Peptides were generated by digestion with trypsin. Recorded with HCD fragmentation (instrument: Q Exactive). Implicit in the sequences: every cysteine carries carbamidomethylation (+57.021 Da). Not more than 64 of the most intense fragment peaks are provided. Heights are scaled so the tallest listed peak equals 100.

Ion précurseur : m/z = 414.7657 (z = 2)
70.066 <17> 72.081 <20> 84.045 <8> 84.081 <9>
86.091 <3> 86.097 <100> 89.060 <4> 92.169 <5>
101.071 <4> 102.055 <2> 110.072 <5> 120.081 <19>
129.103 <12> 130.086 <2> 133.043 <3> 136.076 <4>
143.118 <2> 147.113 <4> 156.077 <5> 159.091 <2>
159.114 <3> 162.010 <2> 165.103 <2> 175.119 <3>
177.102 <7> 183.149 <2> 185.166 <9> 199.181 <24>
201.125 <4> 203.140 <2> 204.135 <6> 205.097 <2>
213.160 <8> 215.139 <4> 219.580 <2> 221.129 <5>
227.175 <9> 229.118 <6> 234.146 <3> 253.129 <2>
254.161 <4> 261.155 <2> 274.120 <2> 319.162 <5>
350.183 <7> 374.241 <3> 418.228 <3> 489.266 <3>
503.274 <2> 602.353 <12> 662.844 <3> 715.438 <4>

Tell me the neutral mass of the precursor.
The m/z less the proton mass (1.00728), all multiplied by 2, is 827.517 Da.

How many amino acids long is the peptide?
A total of 7 residues.

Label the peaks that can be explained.
86.097 L/I immonium, 199.181 a2, 72.081 V immonium, 129.103 y1-H2O, 602.353 y5, 185.166 int(LV-CO), 227.175 b2, 84.081 K-NH3 immonium, 84.045 E-H2O immonium, 213.160 int(LV), 229.118 int(VE), 715.438 y6, 147.113 y1, 201.125 int(VE-CO), 374.241 y3, 102.055 E immonium, 130.086 y1-NH3, 261.155 y2, 503.274 y4

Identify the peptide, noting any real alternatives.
{"LLVELNK": "fairly confident, 85%", "LLLLNDK": "doubtful, 10%"}

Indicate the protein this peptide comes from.
Phosphatidylinositol 3,4,5-trisphosphate-dependent Rac exchanger 1 protein (Prex1, Q69ZK0), residues 153 to 159.

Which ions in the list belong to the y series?
y1, y2, y3, y4, y5 and y6.